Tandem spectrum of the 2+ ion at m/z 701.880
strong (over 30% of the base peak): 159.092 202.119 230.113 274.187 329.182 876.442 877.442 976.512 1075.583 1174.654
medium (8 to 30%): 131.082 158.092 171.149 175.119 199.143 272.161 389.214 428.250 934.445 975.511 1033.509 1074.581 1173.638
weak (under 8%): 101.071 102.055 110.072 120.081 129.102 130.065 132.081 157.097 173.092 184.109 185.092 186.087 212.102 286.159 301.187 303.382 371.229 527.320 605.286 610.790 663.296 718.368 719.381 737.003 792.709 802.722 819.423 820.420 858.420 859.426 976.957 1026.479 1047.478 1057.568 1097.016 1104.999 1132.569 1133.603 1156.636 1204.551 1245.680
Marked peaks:
* 175.119 = y1+ +R
* 274.187 = y2+ +V
* 389.214 = y3+ +D
* 605.286 = y5+ +TD
* 718.368 = y6+ +I
* 819.423 = y7+ +T
* 876.442 = y8+ +G
* 975.511 = y9+ +V
* 1074.581 = y10+ +V
* 1173.638 = y11+ +V
* 230.113 = b2+ +(cam)-TA
* 329.182 = b3+ +V
* 428.250 = b4+ +V
* 527.320 = b5+ +V
* 158.092 = y1-NH3+
* 212.102 = b2-H2O+
* 131.082 = a1+
* 202.119 = a2+
* 301.187 = a3+
* 129.102 = int VG-CO
* 157.097 = int VG
* 171.149 = int VV-CO
* 199.143 = int VV
* 272.161 = int GTI
* 371.229 = int VGTI
Call: (cam)-TAVVVGTITDDVR - low, 50%
Observed mass: 1401.745 Da

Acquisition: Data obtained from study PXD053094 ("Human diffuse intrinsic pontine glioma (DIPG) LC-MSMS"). Sample from Homo sapiens. The sample: material: anti-Flag immunoprecipitate from whole-cell lysate; extract: Flag affinity pull-down, SDS-PAGE gel bands. Protease for the digest: trypsin. MS instrument: Q Exactive HF | fragmentation: HCD.